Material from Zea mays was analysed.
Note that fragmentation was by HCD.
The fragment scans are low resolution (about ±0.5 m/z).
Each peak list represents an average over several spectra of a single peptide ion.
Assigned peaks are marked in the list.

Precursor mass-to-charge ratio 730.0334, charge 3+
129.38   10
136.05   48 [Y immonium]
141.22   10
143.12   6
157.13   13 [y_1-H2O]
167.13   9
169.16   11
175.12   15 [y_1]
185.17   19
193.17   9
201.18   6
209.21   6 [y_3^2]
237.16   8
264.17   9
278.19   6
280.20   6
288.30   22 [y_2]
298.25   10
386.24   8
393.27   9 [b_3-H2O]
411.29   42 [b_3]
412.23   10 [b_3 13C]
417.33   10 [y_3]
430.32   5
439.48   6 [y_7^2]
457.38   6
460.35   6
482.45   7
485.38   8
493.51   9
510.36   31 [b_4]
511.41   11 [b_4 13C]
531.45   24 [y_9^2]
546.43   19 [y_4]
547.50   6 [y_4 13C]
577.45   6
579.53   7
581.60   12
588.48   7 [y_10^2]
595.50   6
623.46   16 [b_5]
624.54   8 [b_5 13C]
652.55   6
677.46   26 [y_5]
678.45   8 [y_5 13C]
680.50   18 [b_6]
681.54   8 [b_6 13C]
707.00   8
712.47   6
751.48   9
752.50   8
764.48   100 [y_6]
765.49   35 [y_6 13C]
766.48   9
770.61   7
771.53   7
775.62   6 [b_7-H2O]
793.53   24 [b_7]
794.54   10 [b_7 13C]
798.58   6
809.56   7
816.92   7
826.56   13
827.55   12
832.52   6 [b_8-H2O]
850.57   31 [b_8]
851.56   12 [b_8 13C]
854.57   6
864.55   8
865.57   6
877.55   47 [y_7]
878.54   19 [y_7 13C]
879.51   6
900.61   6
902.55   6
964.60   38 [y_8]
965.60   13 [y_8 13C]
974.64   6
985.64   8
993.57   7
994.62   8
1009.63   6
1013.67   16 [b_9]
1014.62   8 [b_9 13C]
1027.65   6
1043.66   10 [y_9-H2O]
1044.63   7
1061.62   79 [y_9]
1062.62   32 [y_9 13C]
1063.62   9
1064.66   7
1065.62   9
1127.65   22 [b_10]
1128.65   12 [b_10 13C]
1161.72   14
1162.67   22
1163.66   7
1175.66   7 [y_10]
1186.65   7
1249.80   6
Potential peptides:
1. SWHVLGLGYNPSISMEEIR	secure
Calculated monoisotopic mass: 2187.0783 Da
Intensity explained: 66%
Bonds covered: 16 of 18